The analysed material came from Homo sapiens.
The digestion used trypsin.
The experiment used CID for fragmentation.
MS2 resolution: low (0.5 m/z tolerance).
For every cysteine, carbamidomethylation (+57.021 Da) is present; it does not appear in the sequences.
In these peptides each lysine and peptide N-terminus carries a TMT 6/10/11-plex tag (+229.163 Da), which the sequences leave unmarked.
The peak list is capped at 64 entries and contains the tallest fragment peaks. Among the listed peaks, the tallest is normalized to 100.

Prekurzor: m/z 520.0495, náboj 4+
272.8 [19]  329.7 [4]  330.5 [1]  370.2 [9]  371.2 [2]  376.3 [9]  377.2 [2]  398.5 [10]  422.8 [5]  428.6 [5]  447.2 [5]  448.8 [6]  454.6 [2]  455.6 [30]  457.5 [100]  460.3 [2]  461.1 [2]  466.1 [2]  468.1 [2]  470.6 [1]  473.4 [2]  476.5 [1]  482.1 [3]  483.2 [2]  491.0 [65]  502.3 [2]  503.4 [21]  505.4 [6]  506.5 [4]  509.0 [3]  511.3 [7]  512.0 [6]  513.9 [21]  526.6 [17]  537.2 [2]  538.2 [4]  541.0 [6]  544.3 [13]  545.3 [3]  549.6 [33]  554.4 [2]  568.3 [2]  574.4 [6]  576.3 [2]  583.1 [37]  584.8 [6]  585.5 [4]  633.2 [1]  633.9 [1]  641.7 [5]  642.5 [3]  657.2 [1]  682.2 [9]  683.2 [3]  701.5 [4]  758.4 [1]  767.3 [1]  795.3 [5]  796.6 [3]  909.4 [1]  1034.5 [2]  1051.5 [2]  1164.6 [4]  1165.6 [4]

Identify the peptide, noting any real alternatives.
PEPELNAAIPSANPAK
How sure: very strong

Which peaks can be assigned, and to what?
457.5 -> y7^2+; 491.0 -> b7^2+; 583.1 -> b9^2+; 549.6 -> y9^2+; 455.6 -> b6^2+; 513.9 -> y8^2+; 272.8 -> y3^2+; 526.6 -> b8^2+; 544.3 -> y3; 376.3 -> y1; 682.2 -> b4; 584.8 -> y10^2+; 795.3 -> b5; 447.2 -> y2; 641.7 -> y11^2+; 1164.6 -> b9; 329.7 -> y4^2+; 545.3 -> y3 iso1; 683.2 -> b4 iso1; 1051.5 -> b8; 377.2 -> y1 iso1; 909.4 -> b6

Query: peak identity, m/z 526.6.
The ion b8^2+ accounts for m/z 526.6: the first 8 residues (PEPELNAA), charge 2+.

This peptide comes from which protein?
Programmed cell death 6-interacting protein (PDCD6IP, Q8WUM4), residues 526 to 541.

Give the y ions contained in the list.
y1, y2, y3, y4, y7, y8, y9, y10 and y11.

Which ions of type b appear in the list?
b4, b5, b6, b7, b8 and b9.